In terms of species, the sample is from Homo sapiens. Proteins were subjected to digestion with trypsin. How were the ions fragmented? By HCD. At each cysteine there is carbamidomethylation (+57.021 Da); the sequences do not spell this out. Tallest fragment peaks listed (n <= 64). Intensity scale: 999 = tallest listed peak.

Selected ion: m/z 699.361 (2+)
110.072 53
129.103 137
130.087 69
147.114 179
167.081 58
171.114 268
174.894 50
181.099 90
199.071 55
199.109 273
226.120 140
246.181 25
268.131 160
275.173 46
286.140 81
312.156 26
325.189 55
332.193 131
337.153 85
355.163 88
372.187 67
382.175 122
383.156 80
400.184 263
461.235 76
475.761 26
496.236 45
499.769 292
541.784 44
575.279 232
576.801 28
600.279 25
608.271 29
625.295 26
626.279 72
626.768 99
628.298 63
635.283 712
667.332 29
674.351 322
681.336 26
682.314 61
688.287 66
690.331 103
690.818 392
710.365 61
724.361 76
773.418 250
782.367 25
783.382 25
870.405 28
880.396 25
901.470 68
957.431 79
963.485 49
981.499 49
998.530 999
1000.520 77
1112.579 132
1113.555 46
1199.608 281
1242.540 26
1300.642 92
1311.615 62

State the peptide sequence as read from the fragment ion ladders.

Precursor neutral mass is 1396.707 Da (m/z 699.361, charge state 2+).

From a start of water plus a proton (19.018), the y ions read from the C-terminal end:
y1 147.114: +128.096 = K
y 275.173: +128.059 = a gap, perhaps Q, or A + G
y 332.193: +57.020 = G
y 461.235: +129.042 = E
y 575.279: +114.044 = N
y 674.351: +99.072 = V
y 773.418: +99.067 = V
y 901.470: +128.052 = Q
y 998.530: +97.060 = P
y 1112.579: +114.049 = N
y 1199.608: +87.029 = S
y 1300.642: +101.034 = T
Subtracting the last y ion from MH+: 97.07 = P

b series, read from the N-terminus, beginning at a proton (1.007):
b2 199.109: +198.102 = a gap, perhaps P + T
b3 286.140: +87.031 = S
b4 400.184: +114.044 = N
b6 625.295: +225.111 = a gap, perhaps P + Q
b7 724.361: +99.066 = V

The steps fix PTSNPQVVNEG(128.059 Da)K, where a mass stands for residues that they leave open.

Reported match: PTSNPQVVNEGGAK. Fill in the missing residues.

The gap of 128.059 is GA, calculated 128.059.
Total: 1396.695 Da calculated, 1396.707 Da from the precursor.

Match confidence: near certain
Ion assignments:
mz,ion
129.103,y1-H2O
130.087,y1-NH3
147.114,y1
171.114,a2
181.099,b2-H2O
199.109,b2
226.120,int PQ
268.131,b3-H2O
275.173,y3
286.140,b3
325.189,int PQV
332.193,y4
372.187,a4
382.175,b4-H2O
383.156,b4-NH3
400.184,b4
461.235,y5
499.769,y10++
575.279,y6
608.271,b6-NH3
625.295,b6
674.351,y7
724.361,b7
773.418,y8
901.470,y9
981.499,y10-NH3
998.530,y10
1112.579,y11
1199.608,y12
1300.642,y13